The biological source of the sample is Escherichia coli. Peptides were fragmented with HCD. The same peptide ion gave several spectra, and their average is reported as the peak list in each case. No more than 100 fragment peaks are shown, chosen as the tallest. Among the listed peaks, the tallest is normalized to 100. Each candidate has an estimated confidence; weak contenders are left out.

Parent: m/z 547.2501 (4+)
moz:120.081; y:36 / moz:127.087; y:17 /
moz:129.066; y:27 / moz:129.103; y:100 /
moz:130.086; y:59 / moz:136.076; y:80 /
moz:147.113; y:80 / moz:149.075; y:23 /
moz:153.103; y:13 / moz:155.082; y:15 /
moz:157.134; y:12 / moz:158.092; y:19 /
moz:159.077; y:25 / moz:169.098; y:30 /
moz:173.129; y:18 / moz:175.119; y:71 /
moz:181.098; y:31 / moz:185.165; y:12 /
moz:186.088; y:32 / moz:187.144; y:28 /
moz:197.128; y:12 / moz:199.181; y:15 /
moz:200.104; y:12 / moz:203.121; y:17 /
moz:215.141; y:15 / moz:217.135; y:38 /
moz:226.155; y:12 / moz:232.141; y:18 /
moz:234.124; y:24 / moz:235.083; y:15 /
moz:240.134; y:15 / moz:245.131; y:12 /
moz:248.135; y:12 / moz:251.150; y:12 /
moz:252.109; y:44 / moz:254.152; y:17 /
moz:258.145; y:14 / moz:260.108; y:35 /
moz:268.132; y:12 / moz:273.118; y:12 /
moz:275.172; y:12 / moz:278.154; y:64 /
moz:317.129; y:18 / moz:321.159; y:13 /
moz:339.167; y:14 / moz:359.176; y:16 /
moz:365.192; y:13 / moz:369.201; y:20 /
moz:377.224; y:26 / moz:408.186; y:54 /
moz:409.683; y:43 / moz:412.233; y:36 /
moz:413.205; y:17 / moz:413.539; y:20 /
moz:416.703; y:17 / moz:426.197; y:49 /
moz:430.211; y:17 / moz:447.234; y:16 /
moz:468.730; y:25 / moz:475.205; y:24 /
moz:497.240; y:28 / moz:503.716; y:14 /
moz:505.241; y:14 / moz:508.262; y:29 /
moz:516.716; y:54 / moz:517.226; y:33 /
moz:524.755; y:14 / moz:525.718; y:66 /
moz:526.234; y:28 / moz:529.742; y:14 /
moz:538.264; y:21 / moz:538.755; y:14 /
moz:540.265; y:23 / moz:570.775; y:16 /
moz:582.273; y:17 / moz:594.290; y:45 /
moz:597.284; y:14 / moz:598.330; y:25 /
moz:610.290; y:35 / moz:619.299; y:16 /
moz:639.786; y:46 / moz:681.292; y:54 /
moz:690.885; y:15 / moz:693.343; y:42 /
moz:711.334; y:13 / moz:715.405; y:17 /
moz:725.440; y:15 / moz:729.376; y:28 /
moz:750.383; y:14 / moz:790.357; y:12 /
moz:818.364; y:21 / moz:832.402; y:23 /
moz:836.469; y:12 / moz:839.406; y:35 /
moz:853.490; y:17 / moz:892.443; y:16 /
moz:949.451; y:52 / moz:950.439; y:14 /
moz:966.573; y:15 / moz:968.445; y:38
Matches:
#1 HNTEAQHMTIDTNGQMVMK (confident)
PTMs: none
Theoretical neutral mass: 2184.9714 Da
Matched intensity: 36%
Bond coverage: 12 of 18
Residues whose order the peaks leave open: H1-N2, T3-Q6, T12-N13, G14-Q15
Matched peaks:
y1-H2O 129.103
y1-NH3 130.086
y1 147.113
b2-NH3 235.083
b2 252.109
int. TNG 273.118
y2 278.154
b8^3 317.129
int. QMV 359.176
y3 377.224
b7^2 409.683
b8^2 475.205
y9-NH3^2 503.716
y4 508.262
b9-H2O^2 516.716
b9-NH3^2 517.226
b9^2 525.718
b10^2 582.273
y11-H2O^2 610.290
y11^2 619.299
b11^2 639.786
b6 681.292
y6 693.343
y7-NH3 790.357
b7 818.364